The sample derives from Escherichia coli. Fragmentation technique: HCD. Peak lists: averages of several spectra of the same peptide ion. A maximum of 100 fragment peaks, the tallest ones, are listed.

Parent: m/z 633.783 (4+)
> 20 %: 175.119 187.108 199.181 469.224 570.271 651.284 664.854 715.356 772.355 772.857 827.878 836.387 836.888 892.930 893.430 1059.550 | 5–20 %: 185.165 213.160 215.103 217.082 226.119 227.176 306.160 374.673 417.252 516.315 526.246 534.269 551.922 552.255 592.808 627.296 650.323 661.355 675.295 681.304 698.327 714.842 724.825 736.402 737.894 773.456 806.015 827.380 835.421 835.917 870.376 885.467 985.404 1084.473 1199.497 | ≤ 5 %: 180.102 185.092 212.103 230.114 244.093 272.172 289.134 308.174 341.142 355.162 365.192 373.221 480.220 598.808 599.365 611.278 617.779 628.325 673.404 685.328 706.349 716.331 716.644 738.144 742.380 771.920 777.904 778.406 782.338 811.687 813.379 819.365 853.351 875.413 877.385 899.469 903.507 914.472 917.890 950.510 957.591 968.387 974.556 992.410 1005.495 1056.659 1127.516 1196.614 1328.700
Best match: VDGLHYFSDNK(cam)DVDGDQTYMR, probability 0.30 / VDGLH(cam)YFSDNKDVDGDQTYMR, probability 0.30 / VDGLHYFSD(cam)NKDVDGDQTYMR, probability 0.20 / (cam)-VDGLHYFSDNKDVDGDQTYMR, probability 0.10
The doubt is over which residue is modified.
Taxon: Escherichia coli
Peak labels under the best match: 175.12 [y1]; 187.11 [a2]; 215.10 [b2]; 289.13 [y2-NH3]; 306.16 [y2]; 308.17 [internal-GLH]; 469.22 [y3]; 552.26 [y4-H2O]; 570.27 [y4]; 681.30 [y5-NH3]; 685.33 [b6]; 698.33 [y5]; 716.64 [y17^3]; 724.83 [b12^2]; 811.69 [y20^3]; 853.35 [y7-NH3]; 870.38 [y7]; 917.89 [b16^2]; 968.39 [y8-NH3]; 985.40 [y8]; 1084.47 [y9]; 1199.50 [y10]